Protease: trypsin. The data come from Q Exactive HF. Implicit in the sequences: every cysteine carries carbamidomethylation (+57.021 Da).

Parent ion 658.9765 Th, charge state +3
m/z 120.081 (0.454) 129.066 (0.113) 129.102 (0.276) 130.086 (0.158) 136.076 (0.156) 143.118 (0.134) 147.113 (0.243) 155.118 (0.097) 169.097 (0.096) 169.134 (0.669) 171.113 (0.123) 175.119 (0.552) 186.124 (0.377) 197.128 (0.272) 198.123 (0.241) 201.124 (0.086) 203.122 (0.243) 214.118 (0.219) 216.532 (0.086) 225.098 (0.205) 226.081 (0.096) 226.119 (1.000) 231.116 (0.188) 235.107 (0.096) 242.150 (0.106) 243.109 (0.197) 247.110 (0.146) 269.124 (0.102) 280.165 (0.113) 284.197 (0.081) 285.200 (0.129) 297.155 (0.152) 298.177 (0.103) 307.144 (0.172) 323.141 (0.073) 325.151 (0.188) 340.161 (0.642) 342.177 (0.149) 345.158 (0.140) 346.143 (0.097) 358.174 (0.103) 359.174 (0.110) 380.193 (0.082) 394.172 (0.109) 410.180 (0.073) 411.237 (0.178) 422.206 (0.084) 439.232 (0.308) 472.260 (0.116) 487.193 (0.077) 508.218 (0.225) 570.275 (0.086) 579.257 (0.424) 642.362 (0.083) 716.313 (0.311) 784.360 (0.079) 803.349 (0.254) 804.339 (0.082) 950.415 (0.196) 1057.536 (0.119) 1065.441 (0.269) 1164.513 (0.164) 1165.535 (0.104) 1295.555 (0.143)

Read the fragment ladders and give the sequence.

The precursor is at m/z 658.9765, its charge is 3+, and its neutral mass is 1973.908 Da.

Reading the y ions from the C-terminus, with water plus a proton (19.018) as the start:
y1 147.113: +128.095 = K
y2 307.144: +160.031 = C(+57.02)
y3 394.172: +87.028 = S
y4 508.218: +114.046 = N
y5 579.257: +71.039 = A
y6 716.313: +137.056 = H
y7 803.349: +87.036 = S
y8 950.415: +147.066 = F
y9 1065.441: +115.026 = D
y10 1164.513: +99.072 = V
y11 1295.555: +131.042 = M
Subtracting the last y ion from MH+: 679.36 = residues not identified by this step

b-ion ladder, read starting at the N-terminus, from a single proton (1.007):
b? 129.066: +128.059 = possibly Q, or A + G
b? 242.150: +113.084 = L/I

Between the cleavages of b 242.150 and y 1295.555, by the precursor mass: 438.22 = residues not identified by this step

From these steps alone: [128.059]L[438.22]MVDFSHANSCK. L stands for leucine or isoleucine, which have the same mass.

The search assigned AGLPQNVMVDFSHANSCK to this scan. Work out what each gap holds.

Gap 128.059 -> AG (128.059)
Gap 438.22 -> PQNV (438.223)
The whole peptide comes to 1973.909 Da, against 1973.908 measured.

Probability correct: 0.99
Annotated peaks:
mz,ion
120.081,imm F
129.066,b2
129.102,y1-H2O
130.086,y1-NH3
147.113,y1
242.150,b3
307.144,y2
340.161,internal PQN
342.177,internal QNV
345.158,internal NVM
346.143,internal MVD
394.172,y3
410.180,internal SHAN
439.232,internal PQNV
487.193,internal DFSH
508.218,y4
579.257,y5
716.313,y6
803.349,y7
950.415,y8
1065.441,y9
1164.513,y10
1295.555,y11